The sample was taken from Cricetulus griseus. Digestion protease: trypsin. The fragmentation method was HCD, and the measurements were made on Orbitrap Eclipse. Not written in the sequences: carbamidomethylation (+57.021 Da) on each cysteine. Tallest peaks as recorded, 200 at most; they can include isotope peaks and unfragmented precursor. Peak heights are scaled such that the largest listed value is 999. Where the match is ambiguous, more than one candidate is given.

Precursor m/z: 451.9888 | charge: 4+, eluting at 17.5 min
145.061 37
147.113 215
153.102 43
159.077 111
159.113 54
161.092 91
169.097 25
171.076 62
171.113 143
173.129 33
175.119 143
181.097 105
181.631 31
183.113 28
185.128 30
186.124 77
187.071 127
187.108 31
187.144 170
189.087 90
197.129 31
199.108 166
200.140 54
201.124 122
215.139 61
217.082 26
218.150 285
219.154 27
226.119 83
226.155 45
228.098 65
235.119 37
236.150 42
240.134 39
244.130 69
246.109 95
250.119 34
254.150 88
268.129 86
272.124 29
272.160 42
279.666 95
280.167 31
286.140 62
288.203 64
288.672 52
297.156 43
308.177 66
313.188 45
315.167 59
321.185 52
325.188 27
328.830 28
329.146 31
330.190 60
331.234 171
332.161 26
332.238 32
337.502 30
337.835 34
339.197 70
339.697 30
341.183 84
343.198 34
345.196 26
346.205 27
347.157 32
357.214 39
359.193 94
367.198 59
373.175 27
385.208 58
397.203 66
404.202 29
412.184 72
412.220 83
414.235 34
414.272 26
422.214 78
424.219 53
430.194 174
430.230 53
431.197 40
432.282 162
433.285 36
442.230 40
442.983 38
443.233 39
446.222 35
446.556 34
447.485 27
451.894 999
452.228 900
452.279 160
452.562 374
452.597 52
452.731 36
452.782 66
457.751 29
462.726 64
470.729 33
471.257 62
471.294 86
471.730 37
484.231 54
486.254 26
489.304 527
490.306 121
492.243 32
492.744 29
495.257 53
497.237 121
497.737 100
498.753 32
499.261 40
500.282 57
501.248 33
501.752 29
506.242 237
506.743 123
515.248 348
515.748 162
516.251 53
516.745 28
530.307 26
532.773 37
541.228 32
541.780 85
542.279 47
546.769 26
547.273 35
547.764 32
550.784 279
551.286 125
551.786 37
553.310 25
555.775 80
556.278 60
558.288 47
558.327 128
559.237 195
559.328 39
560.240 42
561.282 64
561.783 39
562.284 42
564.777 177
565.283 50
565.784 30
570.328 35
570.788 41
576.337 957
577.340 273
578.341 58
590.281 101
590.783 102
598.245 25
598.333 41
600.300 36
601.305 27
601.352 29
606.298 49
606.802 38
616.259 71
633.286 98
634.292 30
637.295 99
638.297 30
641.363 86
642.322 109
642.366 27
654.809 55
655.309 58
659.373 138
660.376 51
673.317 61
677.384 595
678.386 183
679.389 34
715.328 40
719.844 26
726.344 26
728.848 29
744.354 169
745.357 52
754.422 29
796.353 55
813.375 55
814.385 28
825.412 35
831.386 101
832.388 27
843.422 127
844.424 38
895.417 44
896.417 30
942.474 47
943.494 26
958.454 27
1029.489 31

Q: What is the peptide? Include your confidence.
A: ADKDEGKPTSVTSGTLAK
ID confidence: 0.99
Could also be: none found

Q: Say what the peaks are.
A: 145.061 [int. SG], 147.113 [y1], 159.077 [a2], 159.113 [int. SV-28], 161.092 [int. TS-28], 169.097 [int. SV-18], 171.076 [int. TS-18], 171.113 [int. PT-28], 181.097 [int. PT-18], 185.128 [int. LA], 186.124 [int. GK], 187.071 [b2], 187.108 [int. SV], 187.144 [int. TL-28], 189.087 [int. TS], 197.129 [int. TL-18], 199.108 [int. PT], 200.140 [y2-18], 201.124 [y2-17], 215.139 [int. TL], 218.150 [y2], 219.154 [y2+i], 226.155 [int. KP], 228.098 [int. TSG-18], 236.150 [y5-18(2+)], 244.130 [int. DK], 246.109 [int. TSG], 254.150 [int. GTL-18], 268.129 [int. PTS-18], 272.160 [int. GTL], 279.666 [y6-18(2+)], 280.167 [y6-18(2+)+i], 286.140 [int. PTS], 288.672 [y6(2+)], 297.156 [b3-18], 315.167 [b3], 330.190 [y7-18(2+)], 331.234 [y3], 332.238 [y3+i], 339.197 [y7(2+)], 339.697 [y7(2+)+i], 343.198 [int. GTLA], 347.157 [int. TSGT], 359.193 [int. SGTL], 373.175 [int. KDE], 385.208 [int. PTSV], 412.184 [b4-18], 412.220 [int. EGKP], 414.235 [int. KPTS], 414.272 [y4-18], 430.194 [b4], 431.197 [b4+i], 432.282 [y4], 433.285 [y4+i], 447.485 [precursor-18(4+)], 462.726 [b9-18(2+)], 471.294 [y5-18], 471.730 [b9(2+)], 486.254 [int. PTSVT], 489.304 [y5], 490.306 [y5+i], 492.243 [b15(3+)], 506.242 [b10-18(2+)], 506.743 [b10-18(2+)+i], 515.248 [b10(2+)], 515.748 [b10(2+)+i], 516.251 [b10(2+)+2i], 541.228 [b5-18], 555.775 [b11-18(2+)], 556.278 [b11-18(2+)+i], 558.327 [y6-18], 559.237 [b5], 559.328 [y6-18+i], 560.240 [b5+i], 564.777 [b11(2+)], 565.283 [b11(2+)+i], 565.784 [b11(2+)+2i], 576.337 [y6], 577.340 [y6+i], 578.341 [y6+2i], 598.245 [b6-18], 606.298 [b12-18(2+)], 606.802 [b12-18(2+)+i], 616.259 [b6], 659.373 [y7-18], 660.376 [y7-18+i], 677.384 [y7], 678.386 [y7+i], 679.389 [y7+2i], 726.344 [b7-18], 728.848 [b15-18(2+)], 744.354 [b7], 745.357 [b7+i], 1029.489 [b10]

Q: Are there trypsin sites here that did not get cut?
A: The enzyme failed to cut after K3, giving a count of 1.

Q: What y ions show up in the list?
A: y1, y2, y3, y4, y5, y6 and y7.

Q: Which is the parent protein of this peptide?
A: MICOS complex subunit MIC60 (I79_010854, G3HJK8), residues 168 to 185.